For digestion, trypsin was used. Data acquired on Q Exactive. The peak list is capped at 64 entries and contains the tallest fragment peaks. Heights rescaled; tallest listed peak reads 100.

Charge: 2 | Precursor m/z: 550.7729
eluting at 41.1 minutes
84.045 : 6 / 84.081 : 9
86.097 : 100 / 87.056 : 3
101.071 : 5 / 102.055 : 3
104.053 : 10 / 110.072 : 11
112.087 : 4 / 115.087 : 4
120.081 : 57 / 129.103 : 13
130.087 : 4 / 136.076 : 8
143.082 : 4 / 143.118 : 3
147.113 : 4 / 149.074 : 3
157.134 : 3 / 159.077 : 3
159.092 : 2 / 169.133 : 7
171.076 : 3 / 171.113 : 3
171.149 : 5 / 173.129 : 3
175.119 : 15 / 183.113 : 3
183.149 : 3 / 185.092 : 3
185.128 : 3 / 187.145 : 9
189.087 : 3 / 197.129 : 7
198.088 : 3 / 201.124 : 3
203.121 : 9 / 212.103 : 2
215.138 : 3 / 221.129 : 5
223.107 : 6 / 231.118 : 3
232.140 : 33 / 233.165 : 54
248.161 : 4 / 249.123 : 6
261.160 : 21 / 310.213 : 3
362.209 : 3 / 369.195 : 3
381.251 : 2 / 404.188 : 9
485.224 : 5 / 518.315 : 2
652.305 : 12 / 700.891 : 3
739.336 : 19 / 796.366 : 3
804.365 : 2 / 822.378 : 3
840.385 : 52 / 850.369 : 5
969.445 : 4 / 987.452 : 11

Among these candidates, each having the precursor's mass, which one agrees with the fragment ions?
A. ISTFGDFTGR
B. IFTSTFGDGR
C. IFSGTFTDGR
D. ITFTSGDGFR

B. The number of matched b and y ions is 5 for A, 9 for B, 5 for C and 5 for D.

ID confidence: high, 99%
Assigned peaks:
- 86.097: immonium L/I
- 120.081: immonium F
- 233.165: a2
- 840.385: y8
- 232.140: y2
- 261.160: b2
- 739.336: y7
- 175.119: y1
- 652.305: y6
- 987.452: y9
- 404.188: y4
- 249.123: internal FT
- 485.224: y9-H2O(2+)
- 221.129: internal FT-CO
- 112.087: immonium R-NH3
- 969.445: y9-H2O
- 171.076: internal TS-H2O
- 822.378: y8-H2O
- 362.209: b3
- 189.087: internal TS